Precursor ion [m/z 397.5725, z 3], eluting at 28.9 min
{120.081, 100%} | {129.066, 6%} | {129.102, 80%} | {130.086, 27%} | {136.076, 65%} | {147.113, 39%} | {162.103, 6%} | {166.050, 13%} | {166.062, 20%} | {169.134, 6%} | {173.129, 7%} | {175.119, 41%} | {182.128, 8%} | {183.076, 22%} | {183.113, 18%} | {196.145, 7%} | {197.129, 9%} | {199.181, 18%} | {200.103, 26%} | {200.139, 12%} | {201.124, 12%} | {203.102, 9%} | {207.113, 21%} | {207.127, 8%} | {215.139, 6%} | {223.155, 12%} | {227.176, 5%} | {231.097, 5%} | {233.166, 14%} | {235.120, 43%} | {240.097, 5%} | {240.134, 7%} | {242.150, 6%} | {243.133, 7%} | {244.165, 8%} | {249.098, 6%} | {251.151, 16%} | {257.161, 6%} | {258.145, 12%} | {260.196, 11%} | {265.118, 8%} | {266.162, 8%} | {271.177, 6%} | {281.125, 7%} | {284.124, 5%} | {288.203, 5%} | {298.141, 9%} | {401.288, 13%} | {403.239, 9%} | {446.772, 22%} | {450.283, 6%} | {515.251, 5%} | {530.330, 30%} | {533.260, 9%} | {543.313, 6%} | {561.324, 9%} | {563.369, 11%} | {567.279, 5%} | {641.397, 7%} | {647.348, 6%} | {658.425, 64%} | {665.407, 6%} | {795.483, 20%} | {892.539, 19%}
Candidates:
#1 AQVPHKELLR (prob. 0.99)
Monoisotopic mass: 1189.6931 Da
Error: +2.1 ppm
Bonds covered: 8 of 9
From protein: Elongation factor G (TDE_0947, Q73P52)
Location: 637-646
Organism: Treponema denticola
Fragment matches:
{120.081, 100%} (unknown) | {129.066, 6%} (unknown) | {129.102, 80%} (unknown) | {130.086, 27%} (unknown) | {136.076, 65%} (unknown) | {147.113, 39%} (unknown) | {162.103, 6%} (unknown) | {166.050, 13%} (unknown) | {166.062, 20%} (unknown) | {169.134, 6%} (unknown) | {173.129, 7%} (unknown) | {175.119, 41%} (y_1) | {182.128, 8%} (unknown) | {183.076, 22%} (b_2-NH3) | {183.113, 18%} (unknown) | {196.145, 7%} (unknown) | {197.129, 9%} (unknown) | {199.181, 18%} (unknown) | {200.103, 26%} (b_2) | {200.139, 12%} (unknown) | {201.124, 12%} (unknown) | {203.102, 9%} (unknown) | {207.113, 21%} (unknown) | {207.127, 8%} (unknown) | {215.139, 6%} (unknown) | {223.155, 12%} (unknown) | {227.176, 5%} (unknown) | {231.097, 5%} (unknown) | {233.166, 14%} (unknown) | {235.120, 43%} (unknown) | {240.097, 5%} (unknown) | {240.134, 7%} (unknown) | {242.150, 6%} (unknown) | {243.133, 7%} (unknown) | {244.165, 8%} (unknown) | {249.098, 6%} (unknown) | {251.151, 16%} (unknown) | {257.161, 6%} (unknown) | {258.145, 12%} (unknown) | {260.196, 11%} (unknown) | {265.118, 8%} (unknown) | {266.162, 8%} (unknown) | {271.177, 6%} (a_3) | {281.125, 7%} (unknown) | {284.124, 5%} (unknown) | {288.203, 5%} (y_2) | {298.141, 9%} (unknown) | {401.288, 13%} (y_3) | {403.239, 9%} (unknown) | {446.772, 22%} (y_7++) | {450.283, 6%} (unknown) | {515.251, 5%} (unknown) | {530.330, 30%} (y_4) | {533.260, 9%} (unknown) | {543.313, 6%} (unknown) | {561.324, 9%} (unknown) | {563.369, 11%} (unknown) | {567.279, 5%} (unknown) | {641.397, 7%} (y_5-NH3) | {647.348, 6%} (unknown) | {658.425, 64%} (y_5) | {665.407, 6%} (unknown) | {795.483, 20%} (y_6) | {892.539, 19%} (y_7)

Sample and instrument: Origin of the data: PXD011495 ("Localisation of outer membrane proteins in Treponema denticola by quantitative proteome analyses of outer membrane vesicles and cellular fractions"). Sample origin: Treponema denticola ATCC 35405. Experimental condition: strain: ATCC 35405. Digest: trypsin. MS instrument: Q Exactive | fragmentation: HCD.